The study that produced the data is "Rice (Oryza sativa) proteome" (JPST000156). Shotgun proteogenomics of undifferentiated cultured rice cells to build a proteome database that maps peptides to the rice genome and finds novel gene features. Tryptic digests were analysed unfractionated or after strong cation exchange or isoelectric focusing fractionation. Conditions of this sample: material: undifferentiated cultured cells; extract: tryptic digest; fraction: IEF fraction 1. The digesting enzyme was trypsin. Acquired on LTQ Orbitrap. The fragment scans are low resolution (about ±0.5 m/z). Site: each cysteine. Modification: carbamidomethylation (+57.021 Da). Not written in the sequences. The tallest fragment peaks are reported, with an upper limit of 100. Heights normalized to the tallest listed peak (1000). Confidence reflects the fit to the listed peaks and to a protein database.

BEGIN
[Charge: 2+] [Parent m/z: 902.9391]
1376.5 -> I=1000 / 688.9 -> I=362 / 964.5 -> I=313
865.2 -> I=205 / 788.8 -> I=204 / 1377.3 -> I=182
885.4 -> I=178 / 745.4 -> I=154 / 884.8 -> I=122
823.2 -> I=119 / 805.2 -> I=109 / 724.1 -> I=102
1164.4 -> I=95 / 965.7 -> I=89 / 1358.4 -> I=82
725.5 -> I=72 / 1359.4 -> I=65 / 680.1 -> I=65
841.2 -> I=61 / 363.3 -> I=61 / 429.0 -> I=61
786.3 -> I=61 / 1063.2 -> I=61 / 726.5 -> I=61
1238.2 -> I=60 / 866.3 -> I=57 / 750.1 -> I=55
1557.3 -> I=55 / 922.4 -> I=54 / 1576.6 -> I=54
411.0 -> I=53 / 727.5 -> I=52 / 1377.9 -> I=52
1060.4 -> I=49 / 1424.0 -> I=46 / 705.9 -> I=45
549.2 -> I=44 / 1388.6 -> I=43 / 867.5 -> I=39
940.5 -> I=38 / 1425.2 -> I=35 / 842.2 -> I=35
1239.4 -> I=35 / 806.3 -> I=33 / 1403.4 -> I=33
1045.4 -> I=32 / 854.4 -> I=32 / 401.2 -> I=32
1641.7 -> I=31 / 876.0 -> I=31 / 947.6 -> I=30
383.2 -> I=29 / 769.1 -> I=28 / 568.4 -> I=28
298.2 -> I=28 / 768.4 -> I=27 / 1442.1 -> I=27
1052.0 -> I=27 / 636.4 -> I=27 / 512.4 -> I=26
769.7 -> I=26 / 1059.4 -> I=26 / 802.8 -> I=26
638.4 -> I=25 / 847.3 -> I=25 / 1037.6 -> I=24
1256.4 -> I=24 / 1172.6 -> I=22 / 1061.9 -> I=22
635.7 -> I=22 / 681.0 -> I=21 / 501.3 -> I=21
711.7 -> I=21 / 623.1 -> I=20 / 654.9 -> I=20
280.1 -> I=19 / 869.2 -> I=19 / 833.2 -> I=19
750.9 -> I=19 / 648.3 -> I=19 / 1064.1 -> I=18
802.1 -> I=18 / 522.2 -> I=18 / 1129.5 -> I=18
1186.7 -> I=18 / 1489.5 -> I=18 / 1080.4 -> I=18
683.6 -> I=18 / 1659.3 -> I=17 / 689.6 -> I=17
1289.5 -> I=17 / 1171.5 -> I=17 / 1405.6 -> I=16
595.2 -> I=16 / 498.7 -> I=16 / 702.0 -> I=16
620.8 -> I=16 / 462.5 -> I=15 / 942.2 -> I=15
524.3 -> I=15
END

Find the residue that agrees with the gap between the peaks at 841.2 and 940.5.
The spacing comes out at 99.3. That corresponds to valine (V), residue mass 99.1.

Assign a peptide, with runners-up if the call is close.
EVSLPDTVVDNSSVDTK
Est. probability: 99%

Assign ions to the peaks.
y13 (1376.5); y13^2+ (688.9); y9 (964.5); y8 (865.2); y15^2+ (788.8); y13 isotope (1377.3); y14^2+ (745.4); b8-18 (823.2); b7-18 (724.1); y11 (1164.4); y9 isotope (965.7); y13-18 (1358.4); b8 (841.2); b4 (429.0); y10 (1063.2); y8 isotope (866.3); y7 (750.1); b9-18 (922.4); y15 (1576.6); b4-18 (411.0); y5 (549.2); b9 (940.5); b8 isotope (842.2); y10-18 (1045.4); a4 (401.2); b16-17 (1641.7); y8-18 (847.3); b12 (1256.4); b6-18 (623.1); y10 isotope (1064.1)

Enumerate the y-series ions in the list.
y5, y7, y8, y9, y10, y11, y13, y14 and y15.

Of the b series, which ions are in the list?
b4, b8, b9 and b12.